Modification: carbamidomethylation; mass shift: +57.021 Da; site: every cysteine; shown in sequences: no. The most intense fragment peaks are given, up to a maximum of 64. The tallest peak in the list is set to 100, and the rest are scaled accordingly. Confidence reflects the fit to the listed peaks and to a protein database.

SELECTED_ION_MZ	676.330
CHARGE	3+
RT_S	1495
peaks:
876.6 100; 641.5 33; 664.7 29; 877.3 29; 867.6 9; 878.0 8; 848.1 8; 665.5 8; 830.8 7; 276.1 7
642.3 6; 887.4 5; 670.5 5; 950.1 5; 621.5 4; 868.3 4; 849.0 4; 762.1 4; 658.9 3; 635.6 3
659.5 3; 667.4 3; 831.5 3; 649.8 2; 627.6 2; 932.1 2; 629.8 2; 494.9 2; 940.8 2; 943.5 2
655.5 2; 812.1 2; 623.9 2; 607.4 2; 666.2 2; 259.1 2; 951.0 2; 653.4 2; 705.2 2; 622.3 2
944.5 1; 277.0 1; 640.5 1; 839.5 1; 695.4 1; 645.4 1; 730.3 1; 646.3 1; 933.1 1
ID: FQGGDNAGHTVINEHGVFK
Probability correct: 0.99
Modified residues: none
Elemental formula: C89H131N27O28
Bond coverage: 4 of 18
From protein: Adenylosuccinate synthetase (purA, A0AAC9QTB4)
Residues: 33-51
Taxon: Eubacterium limosum
Measured neutral mass: 2025.968 Da
Ions assigned:
mz,ion
276.1,b2
670.5,prec-H2O^3+
762.1,y14^2+
848.1,y16^2+
867.6,b17^2+ or y17-H2O^2+
876.6,y17^2+
943.5,y8
944.5,y8 iso1

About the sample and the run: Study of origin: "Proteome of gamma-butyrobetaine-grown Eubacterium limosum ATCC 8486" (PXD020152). Sample: Eubacterium limosum. Cleaved with trypsin. Acquisition was done on Orbitrap Fusion. Fragment m/z values are accurate only to about 0.5.